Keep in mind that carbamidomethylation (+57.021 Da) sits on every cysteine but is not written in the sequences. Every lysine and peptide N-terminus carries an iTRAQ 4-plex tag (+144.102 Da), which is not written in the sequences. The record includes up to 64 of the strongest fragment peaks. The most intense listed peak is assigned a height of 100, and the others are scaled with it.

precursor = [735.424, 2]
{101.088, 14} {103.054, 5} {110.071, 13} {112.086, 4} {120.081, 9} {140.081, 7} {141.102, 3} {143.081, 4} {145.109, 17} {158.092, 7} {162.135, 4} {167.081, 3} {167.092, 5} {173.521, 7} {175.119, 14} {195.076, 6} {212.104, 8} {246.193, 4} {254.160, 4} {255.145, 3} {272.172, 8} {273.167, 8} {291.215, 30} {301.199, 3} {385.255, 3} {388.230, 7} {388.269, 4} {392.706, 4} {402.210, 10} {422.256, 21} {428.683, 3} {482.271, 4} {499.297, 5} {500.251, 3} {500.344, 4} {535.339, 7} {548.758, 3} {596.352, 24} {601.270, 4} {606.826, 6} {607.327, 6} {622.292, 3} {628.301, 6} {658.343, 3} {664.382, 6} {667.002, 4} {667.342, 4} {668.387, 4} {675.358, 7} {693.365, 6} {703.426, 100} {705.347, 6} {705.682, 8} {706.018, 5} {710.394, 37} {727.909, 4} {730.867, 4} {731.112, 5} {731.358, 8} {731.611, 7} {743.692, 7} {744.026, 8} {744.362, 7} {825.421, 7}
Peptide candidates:
1. KM[+15.9949]LEEIMK - 90%
Modifications: oxidation on M2 | Chemical formula: C56[13C]9H116N13[15N]3O17S2 | Backbone bonds with an ion: 4 of 7 | Protein match: Fibrinogen gamma chain (FGG, P02679) | Protein positions: 114-121 | Organism: Homo sapiens | Observed mass: 1468.833 Da | Order not fixed by the main ion series: K1-E4
Explained peaks: y1 (291.215) | y2 (422.256) | y3 (535.339) | y4 (664.382) | b2-CH4SO (500.344) | precursor-CH4SO^2 (703.426) | tag ion (145.109)

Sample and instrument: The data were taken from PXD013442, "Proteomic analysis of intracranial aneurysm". Biological source: Homo sapiens. Experimental condition: material: brain vessel tissue; groups in itraq mix: control and three intracranial aneurysm subgroups (pooled). Protease: trypsin. MS instrument: LTQ Orbitrap | fragmentation: HCD.